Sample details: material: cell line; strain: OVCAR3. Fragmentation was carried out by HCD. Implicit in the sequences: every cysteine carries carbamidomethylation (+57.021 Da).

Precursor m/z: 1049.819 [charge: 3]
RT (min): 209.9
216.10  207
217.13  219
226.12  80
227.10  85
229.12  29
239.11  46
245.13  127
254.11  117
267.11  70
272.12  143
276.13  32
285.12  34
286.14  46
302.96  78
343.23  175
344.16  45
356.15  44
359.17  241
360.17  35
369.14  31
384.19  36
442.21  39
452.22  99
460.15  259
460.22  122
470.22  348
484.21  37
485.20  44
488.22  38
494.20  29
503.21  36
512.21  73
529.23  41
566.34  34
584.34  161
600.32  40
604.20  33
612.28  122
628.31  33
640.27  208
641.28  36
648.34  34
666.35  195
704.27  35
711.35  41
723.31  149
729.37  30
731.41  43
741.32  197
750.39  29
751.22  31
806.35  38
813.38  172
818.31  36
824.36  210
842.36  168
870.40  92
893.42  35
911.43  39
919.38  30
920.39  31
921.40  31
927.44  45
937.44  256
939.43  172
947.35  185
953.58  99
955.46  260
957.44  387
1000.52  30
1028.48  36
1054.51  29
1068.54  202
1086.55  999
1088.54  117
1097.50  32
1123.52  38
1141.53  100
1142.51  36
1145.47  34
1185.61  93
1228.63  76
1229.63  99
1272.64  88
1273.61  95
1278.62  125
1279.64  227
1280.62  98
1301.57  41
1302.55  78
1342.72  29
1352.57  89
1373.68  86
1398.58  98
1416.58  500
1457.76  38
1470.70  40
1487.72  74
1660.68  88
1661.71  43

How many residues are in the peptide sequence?
It has 29 residues.

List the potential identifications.
SPSPTPVM[Oxidation]GSPSCDPFNTSVPEEFHTTIL
Certainty: 0.99

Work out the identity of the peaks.
584.34 -> y5, 731.41 -> y6, 1086.55 -> y9, 1185.61 -> y10, 1272.64 -> y11, 1373.68 -> y12, 1487.72 -> y13, 272.12 -> b3, 470.22 -> b5, 666.35 -> b7, 813.38 -> b8, 870.40 -> b9, 957.44 -> b10, 1054.51 -> b11, 1141.53 -> b12, 1301.57 -> b13, 1416.58 -> b14, 1660.68 -> b16, 566.34 -> y5-H2O, 1068.54 -> y9-H2O, 1470.70 -> y13-NH3, 254.11 -> b3-H2O, 452.22 -> b5-H2O, 648.34 -> b7-H2O, 939.43 -> b10-H2O, 1123.52 -> b12-H2O, 1352.57 -> b14-CH4SO, 1398.58 -> b14-H2O, 1028.48 -> parent-CH4SO³⁺, 216.10 -> internal NT, 217.13 -> internal PF-CO, 227.10 -> internal PE, 239.11 -> internal HT, 245.13 -> internal PF, 286.14 -> internal SPT, 344.16 -> internal PVM[Oxidation], 359.17 -> internal PFN, 460.15 -> internal PSCD, 460.22 -> internal PFNT, 488.22 -> internal PVM[Oxidation]GS, 503.21 -> internal PEEF, 640.27 -> internal PEEFH, 704.27 -> internal PSCDPF, 741.32 -> internal PEEFHT

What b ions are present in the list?
b3, b5, b7, b8, b9, b10, b11, b12, b13, b14 and b16.

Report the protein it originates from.
Liprin-beta-1 (PPFIBP1, Q86W92), residues 377 to 405.